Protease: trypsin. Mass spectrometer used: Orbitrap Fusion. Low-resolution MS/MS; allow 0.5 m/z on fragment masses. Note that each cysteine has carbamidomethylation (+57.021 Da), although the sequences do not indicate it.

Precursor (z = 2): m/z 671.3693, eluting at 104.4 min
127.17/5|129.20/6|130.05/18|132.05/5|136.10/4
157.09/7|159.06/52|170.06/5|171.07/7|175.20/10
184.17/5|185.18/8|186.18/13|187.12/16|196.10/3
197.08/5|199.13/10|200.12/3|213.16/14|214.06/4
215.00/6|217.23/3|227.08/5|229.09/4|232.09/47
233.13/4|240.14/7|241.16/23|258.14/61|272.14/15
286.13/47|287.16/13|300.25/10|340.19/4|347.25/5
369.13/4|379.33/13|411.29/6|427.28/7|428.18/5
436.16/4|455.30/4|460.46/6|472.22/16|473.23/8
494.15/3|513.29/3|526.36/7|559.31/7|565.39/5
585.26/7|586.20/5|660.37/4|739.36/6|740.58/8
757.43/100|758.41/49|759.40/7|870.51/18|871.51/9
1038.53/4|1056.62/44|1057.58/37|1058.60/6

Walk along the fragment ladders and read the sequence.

Charge 2+ and m/z 671.3693 put the neutral mass of the precursor at 1340.724 Da.

y series read C-terminus first; origin at water plus a proton (19.018):
y1 175.20: +156.18 = R
y2 232.09: +56.89 = G
y3 347.25: +115.16 = D
y5 559.31: +212.06 = a gap, perhaps D + P, or L/I + V
y6 660.37: +101.06 = T
y7 757.43: +97.06 = P
y8 870.51: +113.08 = L/I
y9 1056.62: +186.11 = W
From the final y ion to the whole peptide (MH+): 285.11 = a gap, perhaps E + R, or V + W

The b series goes from the N-terminus, and its starting value is a proton (1.007):
b2 286.13: +285.12 = a gap, perhaps E + R, or V + W
b3 472.22: +186.09 = W
b4 585.26: +113.04 = L/I

Combined: {285.12}WLPT{212.06}DGR. These steps give only the mass of each gap. L stands for leucine or isoleucine, which have the same mass.

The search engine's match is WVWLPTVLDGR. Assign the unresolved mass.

Gap 285.12 -> WV (285.148)
Gap 212.06 -> VL (212.152)
Whole peptide: calculated 1340.724 Da, measured 1340.724.

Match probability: 99%
Ions assigned:
y1-H2O 157.09
y1 175.20
y2 232.09
a2 258.14
b2 286.13
y3 347.25
y7++ 379.33
b3 472.22
y5 559.31
b4 585.26
y6 660.37
y7-H2O 739.36
y7 757.43
y7 iso1 758.41
y8 870.51
y8 iso1 871.51
y9-H2O 1038.53
y9 1056.62
y9 iso1 1057.58